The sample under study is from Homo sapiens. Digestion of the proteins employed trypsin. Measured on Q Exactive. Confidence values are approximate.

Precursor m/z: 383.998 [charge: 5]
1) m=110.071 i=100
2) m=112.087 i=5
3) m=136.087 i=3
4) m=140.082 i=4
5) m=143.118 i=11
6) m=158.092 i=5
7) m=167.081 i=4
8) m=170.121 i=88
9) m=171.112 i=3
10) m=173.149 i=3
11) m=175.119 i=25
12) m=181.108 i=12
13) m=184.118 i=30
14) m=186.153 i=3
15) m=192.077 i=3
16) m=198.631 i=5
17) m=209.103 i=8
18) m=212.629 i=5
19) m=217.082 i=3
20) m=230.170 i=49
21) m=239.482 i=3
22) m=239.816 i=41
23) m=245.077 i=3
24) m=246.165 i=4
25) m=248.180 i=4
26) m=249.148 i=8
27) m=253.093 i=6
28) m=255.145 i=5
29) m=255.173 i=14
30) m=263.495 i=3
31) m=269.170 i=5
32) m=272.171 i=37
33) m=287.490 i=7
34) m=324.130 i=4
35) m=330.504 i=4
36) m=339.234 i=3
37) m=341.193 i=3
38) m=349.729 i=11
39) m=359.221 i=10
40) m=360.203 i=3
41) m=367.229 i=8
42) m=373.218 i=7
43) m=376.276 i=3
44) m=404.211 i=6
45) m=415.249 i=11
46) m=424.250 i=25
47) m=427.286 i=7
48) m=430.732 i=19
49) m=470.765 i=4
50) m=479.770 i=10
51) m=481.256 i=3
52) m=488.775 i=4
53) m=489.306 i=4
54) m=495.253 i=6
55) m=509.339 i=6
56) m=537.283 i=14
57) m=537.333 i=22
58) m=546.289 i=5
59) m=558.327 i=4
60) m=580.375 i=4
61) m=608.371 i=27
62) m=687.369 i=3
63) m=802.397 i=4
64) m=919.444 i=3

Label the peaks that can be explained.
175.119 → y1 +R
272.171 → y2 +P
367.229 → b1 +(tmt)-H
184.118 → b1 2+
424.250 → b2 +G
212.629 → b2 2+
537.333 → b3 +L
269.170 → b3 2+
608.371 → b4 +A
373.218 → b5 2+ +H
249.148 → b5 3+
430.732 → b6 2+ +D
287.490 → b6 3+
495.253 → b7 2+ +E
330.504 → b7 3+
158.092 → y1-NH3
255.145 → y2-NH3
341.193 → y3-H3PO4
349.729 → y4-H3PO4 2+
415.249 → y5-H3PO4 2+
479.770 → y6-H3PO4 2+
537.283 → y7-H3PO4 2+
339.234 → a1
509.339 → a3
580.375 → a4
143.118 → internal-GL-CO
171.112 → internal-GL
181.108 → internal-AH-CO
209.103 → internal-AH
217.082 → internal-DE-CO
245.077 → internal-DE
253.093 → internal-HD
324.130 → internal-AHD
489.306 → internal-MK(tmt)
110.071 → H immonium
112.087 → R-NH3 immonium
230.170 → intact tag

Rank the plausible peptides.
(tmt)-HGLAHDEMK(tmt)S(ph)PR - firm, 99%

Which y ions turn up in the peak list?
y1 and y2.

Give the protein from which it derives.
Thyroid hormone receptor-associated protein 3 (THRAP3, Q9Y2W1), residues 689 to 700.